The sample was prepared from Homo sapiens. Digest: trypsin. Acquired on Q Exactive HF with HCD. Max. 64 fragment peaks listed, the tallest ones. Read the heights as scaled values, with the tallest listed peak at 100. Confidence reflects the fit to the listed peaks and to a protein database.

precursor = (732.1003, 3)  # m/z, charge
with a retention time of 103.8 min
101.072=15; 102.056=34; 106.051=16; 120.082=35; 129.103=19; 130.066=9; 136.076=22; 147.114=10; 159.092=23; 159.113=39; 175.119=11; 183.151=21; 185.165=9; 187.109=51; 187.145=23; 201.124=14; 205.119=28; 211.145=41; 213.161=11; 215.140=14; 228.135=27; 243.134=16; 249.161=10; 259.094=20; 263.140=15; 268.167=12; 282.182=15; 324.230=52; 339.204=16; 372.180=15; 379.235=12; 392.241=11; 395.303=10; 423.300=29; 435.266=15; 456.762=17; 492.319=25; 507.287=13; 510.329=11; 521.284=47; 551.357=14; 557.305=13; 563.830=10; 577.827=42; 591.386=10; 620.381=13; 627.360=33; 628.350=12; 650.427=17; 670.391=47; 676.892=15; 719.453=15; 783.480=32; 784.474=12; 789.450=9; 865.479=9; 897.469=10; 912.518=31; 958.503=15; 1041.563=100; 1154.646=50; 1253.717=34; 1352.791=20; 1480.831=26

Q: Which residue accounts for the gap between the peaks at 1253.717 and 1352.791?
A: Gap: 99.074 | Match: valine (V) | Residue mass: 99.068

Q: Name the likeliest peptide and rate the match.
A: KGGISNILEELVVQPLLVSVS
Probability correct: 0.99
Lower-ranked matches: none

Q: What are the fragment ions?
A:
- y1, 106.051
- y2, 205.119
- b6, 557.305
- b7, 670.391
- b8, 783.480
- b8(2+), 392.241
- b9, 912.518
- b9(2+), 456.762
- b10, 1041.563
- b10(2+), 521.284
- b11, 1154.646
- b11(2+), 577.827
- b12, 1253.717
- b12(2+), 627.360
- b13, 1352.791
- b13(2+), 676.892
- b14, 1480.831
- b15(2+), 789.450
- y2-H2O, 187.109
- b4-NH3, 339.204
- PL-CO internal, 183.151
- LV-CO internal, 185.165
- IS internal, 201.124
- PL internal, 211.145
- LV internal, 213.161
- LE-CO internal, 215.140
- NI internal, 228.135
- LE internal, 243.134
- EE internal, 259.094
- PLL internal, 324.230
- LEE internal, 372.180
- PLLV internal, 423.300
- PLLVS internal, 510.329
- imm Q, 101.072
- imm E, 102.056

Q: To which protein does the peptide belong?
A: T-complex protein 1 subunit delta (CCT4, P50991), residues 497 to 517.

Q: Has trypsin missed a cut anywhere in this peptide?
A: After K1; 1 in total.